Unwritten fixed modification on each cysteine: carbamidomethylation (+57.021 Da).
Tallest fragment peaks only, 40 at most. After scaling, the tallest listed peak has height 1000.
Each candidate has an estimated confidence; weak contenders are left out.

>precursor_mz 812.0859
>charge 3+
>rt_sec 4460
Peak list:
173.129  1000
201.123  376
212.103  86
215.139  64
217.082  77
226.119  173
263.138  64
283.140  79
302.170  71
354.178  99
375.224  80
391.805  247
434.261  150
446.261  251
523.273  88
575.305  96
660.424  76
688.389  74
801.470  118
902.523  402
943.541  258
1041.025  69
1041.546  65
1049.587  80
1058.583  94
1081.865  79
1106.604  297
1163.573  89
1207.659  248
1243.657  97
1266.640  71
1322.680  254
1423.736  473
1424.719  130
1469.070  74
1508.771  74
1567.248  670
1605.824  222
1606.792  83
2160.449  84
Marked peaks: none made
Ranking: unidentified
Precursor neutral mass: 2433.236 Da

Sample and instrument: Taxon: Schistosoma mansoni. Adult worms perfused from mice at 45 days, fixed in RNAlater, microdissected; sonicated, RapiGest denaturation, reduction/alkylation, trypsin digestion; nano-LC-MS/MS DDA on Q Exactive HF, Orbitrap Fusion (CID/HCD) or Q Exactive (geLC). Sample conditions: material: esophageal fragment; time: adult, 45 days after mouse infection. Protease used: trypsin.